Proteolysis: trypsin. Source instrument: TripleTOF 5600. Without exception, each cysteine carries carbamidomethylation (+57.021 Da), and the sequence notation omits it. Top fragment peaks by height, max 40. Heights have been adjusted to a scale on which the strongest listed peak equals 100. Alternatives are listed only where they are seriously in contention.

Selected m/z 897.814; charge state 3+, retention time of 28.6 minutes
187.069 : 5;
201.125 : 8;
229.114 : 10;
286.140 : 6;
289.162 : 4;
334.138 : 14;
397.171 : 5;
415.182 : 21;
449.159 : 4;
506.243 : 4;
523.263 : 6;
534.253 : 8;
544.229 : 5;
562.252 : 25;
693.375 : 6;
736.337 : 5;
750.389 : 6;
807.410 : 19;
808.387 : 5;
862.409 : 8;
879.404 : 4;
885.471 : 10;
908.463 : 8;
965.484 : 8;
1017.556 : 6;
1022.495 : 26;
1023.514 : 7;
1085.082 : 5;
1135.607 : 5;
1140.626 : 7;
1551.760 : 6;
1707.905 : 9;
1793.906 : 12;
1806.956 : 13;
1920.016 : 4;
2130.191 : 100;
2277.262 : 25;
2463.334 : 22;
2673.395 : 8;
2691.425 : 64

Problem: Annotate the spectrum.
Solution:
y2 +NR: 289.162
y4 +AY: 523.263
y6 +GI: 693.375
y7 +G: 750.389
y8 +G: 807.410
y9 +T: 908.463
y10 +G: 965.484
y11 +G: 1022.495
y12 +L: 1135.607
y17: 1707.905
y18 +V: 1806.956
y19 +I: 1920.016
y21 +PL: 2130.191
y22 +F: 2277.262
y24 +GE: 2463.334
b2 +DI: 229.114
b3 +G: 286.140
b4 +E: 415.182
b5 +F: 562.252
b8 +PLI: 885.471
b10 +VR: 1140.626
b22 2+: 1085.082
y4-NH3: 506.243
b4-H2O: 397.171
a2: 201.125
a5: 534.253
parent: 2691.425
int. GEF: 334.138

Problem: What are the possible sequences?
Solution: DIGEFPLIVRPAFTLGGTGGGIAYNR
Assignment confidence: 99%

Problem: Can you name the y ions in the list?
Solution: y2, y4, y6, y7, y8, y9, y10, y11, y12, y17, y18, y19, y21, y22 and y24.

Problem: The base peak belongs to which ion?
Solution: Ion: y21. m/z: 2130.191. Corresponds to the last 21 residues (PLIVRPAFTLGGTGGGIAYNR), charge 1+.